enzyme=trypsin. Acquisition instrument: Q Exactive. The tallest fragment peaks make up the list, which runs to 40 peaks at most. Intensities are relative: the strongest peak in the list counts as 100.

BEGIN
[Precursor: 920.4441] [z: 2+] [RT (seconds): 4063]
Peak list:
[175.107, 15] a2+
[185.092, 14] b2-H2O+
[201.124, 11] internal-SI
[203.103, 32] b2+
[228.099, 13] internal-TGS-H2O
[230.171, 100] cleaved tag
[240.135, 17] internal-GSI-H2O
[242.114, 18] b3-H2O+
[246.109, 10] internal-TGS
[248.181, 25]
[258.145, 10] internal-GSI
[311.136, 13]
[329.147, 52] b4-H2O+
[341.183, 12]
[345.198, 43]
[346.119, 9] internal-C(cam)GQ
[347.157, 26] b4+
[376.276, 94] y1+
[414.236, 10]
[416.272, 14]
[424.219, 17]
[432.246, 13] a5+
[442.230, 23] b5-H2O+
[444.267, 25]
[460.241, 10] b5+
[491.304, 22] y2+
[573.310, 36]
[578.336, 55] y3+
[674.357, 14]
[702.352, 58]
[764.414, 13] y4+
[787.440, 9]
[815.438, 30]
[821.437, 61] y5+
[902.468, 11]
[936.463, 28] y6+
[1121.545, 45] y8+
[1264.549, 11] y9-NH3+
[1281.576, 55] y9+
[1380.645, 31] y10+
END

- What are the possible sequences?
  TTGSIVC(cam)GQDGWSDK(tmt), 99%

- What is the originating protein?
  Complement factor H (CFH, Q28085), residues 545 to 559.

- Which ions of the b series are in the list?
  b2, b4 and b5.

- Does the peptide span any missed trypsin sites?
  No site was missed.